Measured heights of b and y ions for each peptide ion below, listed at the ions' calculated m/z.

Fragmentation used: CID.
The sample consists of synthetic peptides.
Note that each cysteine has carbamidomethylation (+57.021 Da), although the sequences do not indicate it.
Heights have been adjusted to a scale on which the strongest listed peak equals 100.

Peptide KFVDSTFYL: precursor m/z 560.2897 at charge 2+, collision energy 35
276.171[2] <b2>
289.153[1] <b5^2>
295.165[51] <y2>
339.676[1] <b6^2>
375.239[13] <b3>
413.211[2] <b7^2>
442.234[7] <y3>
490.266[8] <b4>
494.742[45] <b8^2>
543.281[14] <y4>
577.298[6] <b5>
630.313[5] <y5>
678.346[10] <b6>
745.340[10] <y6>
825.414[100] <b7>
844.409[4] <y7>
988.477[83] <b8>
991.477[1] <y8>

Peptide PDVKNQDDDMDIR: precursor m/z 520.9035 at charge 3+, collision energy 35
175.119[3] <y1>
202.119[1] <y3^2>
213.087[5] <b2>
267.639[1] <y4^2>
277.650[1] <b5^2>
288.203[60] <y2>
312.155[3] <b3>
325.152[1] <y5^2>
341.680[1] <b6^2>
382.666[1] <y6^2>
399.193[5] <b7^2>
403.230[4] <y3>
440.179[3] <y7^2>
440.250[3] <b4>
456.707[8] <b8^2>
504.209[2] <y8^2>
514.220[12] <b9^2>
534.270[4] <y4>
554.293[1] <b5>
561.230[1] <y9^2>
579.740[2] <b10^2>
625.278[6] <y10^2>
637.254[100] <b11^2>
649.297[7] <y5>
674.812[11] <y11^2>
682.352[2] <b6>
693.796[1] <b12^2>
732.325[18] <y12^2>
764.324[6] <y6>
797.379[2] <b7>
879.351[2] <y7>
912.406[2] <b8>
1007.410[1] <y8>
1027.433[1] <b9>
1121.453[1] <y9>
1158.473[1] <b10>
1273.500[1] <b11>

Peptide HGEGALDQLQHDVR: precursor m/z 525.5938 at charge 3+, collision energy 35
162.569[1] <b3^2>
175.119[5] <y1>
191.079[1] <b4^2>
195.088[3] <b2>
195.111[3] <y3^2>
226.598[1] <b5^2>
263.640[2] <y4^2>
274.187[48] <y2>
283.140[1] <b6^2>
324.130[2] <b3>
327.670[1] <y5^2>
340.654[2] <b7^2>
381.152[2] <b4>
384.212[2] <y6^2>
389.214[4] <y3>
404.683[2] <b8^2>
448.241[6] <y7^2>
452.189[7] <b5>
461.225[3] <b9^2>
526.273[1] <y4>
562.296[2] <y9^2>
565.273[6] <b6>
593.784[3] <b11^2>
626.326[7] <y11^2>
651.297[100] <b12^2>
654.332[12] <y5>
680.300[16] <b7>
690.847[9] <y12^2>
700.831[3] <b13^2>
767.416[3] <y6>
808.358[11] <b8>
895.474[1] <y7>
921.442[4] <b9>
1010.501[1] <y8>
1049.501[4] <b10>
1194.623[1] <y10>

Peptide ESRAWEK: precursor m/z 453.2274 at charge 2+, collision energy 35
147.113[4] <y1>
217.082[1] <b2>
267.140[1] <y4^2>
276.155[1] <y2>
315.653[2] <b5^2>
345.190[1] <y5^2>
373.183[1] <b3>
380.175[1] <b6^2>
388.706[22] <y6^2>
444.220[100] <b4>
462.235[1] <y3>
533.272[1] <y4>
630.299[6] <b5>
689.373[1] <y5>
759.342[16] <b6>
776.405[1] <y6>

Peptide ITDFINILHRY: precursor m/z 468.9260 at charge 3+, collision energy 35
182.081[1] <y1>
215.139[8] <b2>
238.124[1] <y3^2>
294.666[1] <y4^2>
330.166[1] <b3>
338.182[1] <y2>
351.208[1] <y5^2>
408.230[1] <y6^2>
464.772[1] <y7^2>
475.241[3] <y3>
477.234[1] <b4>
534.298[1] <b9^2>
538.306[8] <y8^2>
588.325[3] <y4>
590.318[1] <b5>
595.819[100] <y9^2>
612.348[1] <b10^2>
646.343[33] <y10^2>
701.409[1] <y5>
704.361[1] <b6>
815.452[1] <y6>
817.445[1] <b7>
928.536[1] <y7>
930.529[1] <b8>
1075.605[1] <y8>

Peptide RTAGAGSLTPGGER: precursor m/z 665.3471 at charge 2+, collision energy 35
258.156[4] <b2>
301.156[5] <b7^2>
304.162[3] <y2>
329.193[7] <b3>
361.183[1] <y3>
365.198[3] <y7^2>
386.215[6] <b4>
408.222[3] <b9^2>
418.204[7] <y4>
437.225[5] <y9^2>
457.252[11] <b5>
485.259[8] <b11^2>
501.254[11] <y11^2>
514.273[10] <b6>
515.257[53] <y5>
578.291[11] <b13^2>
587.297[5] <y13^2>
601.305[33] <b7>
616.305[35] <y6>
714.389[18] <b8>
729.389[16] <y7>
815.437[100] <b9>
816.421[36] <y8>
873.442[22] <y9>
912.490[9] <b10>
944.480[8] <y10>
969.511[8] <b11>
1001.501[14] <y11>
1026.533[5] <b12>
1072.538[17] <y12>
1155.575[99] <b13>
1173.586[44] <y13>